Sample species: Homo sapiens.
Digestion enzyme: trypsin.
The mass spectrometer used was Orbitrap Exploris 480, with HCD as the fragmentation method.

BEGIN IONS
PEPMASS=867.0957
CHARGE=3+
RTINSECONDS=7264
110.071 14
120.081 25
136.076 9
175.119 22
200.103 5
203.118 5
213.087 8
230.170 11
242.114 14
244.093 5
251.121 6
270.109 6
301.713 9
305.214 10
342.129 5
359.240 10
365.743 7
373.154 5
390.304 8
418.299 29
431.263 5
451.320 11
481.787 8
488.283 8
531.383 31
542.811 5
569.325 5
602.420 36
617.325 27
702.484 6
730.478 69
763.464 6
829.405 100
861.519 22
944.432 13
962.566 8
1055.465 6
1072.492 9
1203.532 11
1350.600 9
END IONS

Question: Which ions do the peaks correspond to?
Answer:
mz,ion
120.081,F immonium
175.119,y1
200.103,int. AQ
213.087,int. DP
244.093,int. QD
305.214,intact tag
342.129,int. PDE
359.240,y3
390.304,a1
418.299,b1
488.283,y4
531.383,b2
602.420,b3
617.325,y5
702.484,a4
730.478,b4
829.405,y7
861.519,b5
944.432,y8
962.566,b6
1055.465,y9-17
1072.492,y9
1203.532,y10
1350.600,y11

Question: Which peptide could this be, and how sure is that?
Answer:
- (+304.21)-ILAQMTGTEFMQDPDEEALR - 99%

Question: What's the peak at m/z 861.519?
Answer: Identity of m/z 861.519: b5 - the first 5 residues (ILAQM), charge 1+.

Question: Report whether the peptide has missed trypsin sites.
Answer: No.

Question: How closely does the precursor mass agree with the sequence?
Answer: m/z (calc) = 867.0950; error = +0.9 ppm.

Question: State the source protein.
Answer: LIM domain-binding protein 3 (LDB3, O75112), residues 277 to 296.